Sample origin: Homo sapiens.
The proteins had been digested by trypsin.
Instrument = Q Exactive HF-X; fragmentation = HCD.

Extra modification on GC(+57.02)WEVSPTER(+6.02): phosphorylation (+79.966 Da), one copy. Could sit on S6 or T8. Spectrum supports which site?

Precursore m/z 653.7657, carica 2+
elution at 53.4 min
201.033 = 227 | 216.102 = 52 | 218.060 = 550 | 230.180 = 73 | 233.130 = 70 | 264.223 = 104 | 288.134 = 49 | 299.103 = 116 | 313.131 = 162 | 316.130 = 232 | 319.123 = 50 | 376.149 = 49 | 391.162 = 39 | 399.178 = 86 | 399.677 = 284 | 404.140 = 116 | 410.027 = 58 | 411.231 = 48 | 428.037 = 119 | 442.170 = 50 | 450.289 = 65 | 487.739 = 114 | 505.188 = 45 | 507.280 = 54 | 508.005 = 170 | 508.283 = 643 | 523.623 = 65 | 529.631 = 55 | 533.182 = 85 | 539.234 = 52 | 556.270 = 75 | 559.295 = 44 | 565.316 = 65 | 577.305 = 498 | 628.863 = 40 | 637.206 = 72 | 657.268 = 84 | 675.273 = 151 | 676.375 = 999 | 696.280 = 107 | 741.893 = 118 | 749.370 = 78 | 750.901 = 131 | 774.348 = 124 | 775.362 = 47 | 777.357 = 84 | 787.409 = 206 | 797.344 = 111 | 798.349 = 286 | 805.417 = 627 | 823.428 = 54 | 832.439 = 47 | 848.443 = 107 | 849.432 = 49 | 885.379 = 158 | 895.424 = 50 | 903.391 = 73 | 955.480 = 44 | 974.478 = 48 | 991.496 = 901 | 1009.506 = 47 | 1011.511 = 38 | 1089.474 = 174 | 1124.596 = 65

Looking at y3 at 411.231 and y4 at 508.283, the match is with S6, not with T8. GC(+57.02)WEVS(+79.97)PTER(+6.02), with S6 as the site.

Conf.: 0.99
Interpreted peaks:
y6-H3PO4: 676.375
y8-H3PO4: 991.496
y4: 508.283
y7-H3PO4: 805.417
b2: 218.060
y5-H3PO4: 577.305
int(WE): 316.130
y8: 1089.474
y7-H2O: 885.379
y6: 774.348
b3: 404.140
b4: 533.182
y5-H2O: 657.268
y7: 903.391
a3: 376.149
int(WE-CO): 288.134
y3: 411.231
a4: 505.188